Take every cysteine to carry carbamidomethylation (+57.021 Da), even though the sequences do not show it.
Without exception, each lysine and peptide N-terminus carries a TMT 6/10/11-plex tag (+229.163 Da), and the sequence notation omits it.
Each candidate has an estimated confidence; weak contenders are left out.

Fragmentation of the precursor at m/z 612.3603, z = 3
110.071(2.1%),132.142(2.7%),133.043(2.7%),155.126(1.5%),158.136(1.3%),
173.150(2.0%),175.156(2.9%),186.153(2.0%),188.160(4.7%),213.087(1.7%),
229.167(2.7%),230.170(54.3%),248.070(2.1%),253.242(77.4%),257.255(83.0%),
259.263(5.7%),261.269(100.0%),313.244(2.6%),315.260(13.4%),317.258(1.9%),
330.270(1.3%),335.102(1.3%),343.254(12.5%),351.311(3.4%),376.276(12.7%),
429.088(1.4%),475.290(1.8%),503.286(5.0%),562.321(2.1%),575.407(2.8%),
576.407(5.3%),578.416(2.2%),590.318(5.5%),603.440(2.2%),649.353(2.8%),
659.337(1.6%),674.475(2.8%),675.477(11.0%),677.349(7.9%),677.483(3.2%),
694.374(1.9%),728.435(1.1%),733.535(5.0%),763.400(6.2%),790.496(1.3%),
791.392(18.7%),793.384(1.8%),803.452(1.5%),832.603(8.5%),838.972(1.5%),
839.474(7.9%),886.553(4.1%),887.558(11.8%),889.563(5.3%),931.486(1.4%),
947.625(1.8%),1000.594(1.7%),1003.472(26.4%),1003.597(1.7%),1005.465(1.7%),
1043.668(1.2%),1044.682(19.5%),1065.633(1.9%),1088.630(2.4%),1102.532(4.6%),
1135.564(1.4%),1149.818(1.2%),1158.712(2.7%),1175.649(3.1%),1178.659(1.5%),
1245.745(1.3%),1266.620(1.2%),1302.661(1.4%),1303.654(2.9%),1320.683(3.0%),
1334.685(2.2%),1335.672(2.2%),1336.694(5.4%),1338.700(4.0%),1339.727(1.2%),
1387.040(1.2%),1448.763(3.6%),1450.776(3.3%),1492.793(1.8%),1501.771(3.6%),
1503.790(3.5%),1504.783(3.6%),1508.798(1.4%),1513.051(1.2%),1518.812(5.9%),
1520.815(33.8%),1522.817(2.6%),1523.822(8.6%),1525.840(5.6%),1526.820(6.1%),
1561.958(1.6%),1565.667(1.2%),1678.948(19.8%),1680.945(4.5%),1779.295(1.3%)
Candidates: {"ICSSNPDVKK": "99%"}
Mods: only the fixed ones | Mass error: -0.0 ppm | Explained intensity: 29% | Bonds covered: 9 of 9 | Source protein: Tubulin polymerization-promoting protein family member 3 (MGAL_10B070910, A0A8B6EIH5)
Peak labels: {"y1": 376.276, "y2": 733.535, "y3": 832.603, "y4": 947.625, "y5": 1044.682, "b1": 343.254, "b2": 503.286, "b3": 590.318, "b4": 677.349, "b5": 791.392, "b7": 1003.472, "b8": 1102.532, "b4-18": 659.337, "a1": 315.260, "a2": 475.290, "a3": 562.321, "a4": 649.353, "a5": 763.400, "internal CSS": 335.102, "Imm-C(cam)": 133.043, "intact tag": 230.170}

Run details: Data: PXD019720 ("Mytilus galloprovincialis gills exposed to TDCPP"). Origin (species): Mytilus galloprovincialis. The digestion used trypsin. Acquisition instrument: LTQ Orbitrap Elite.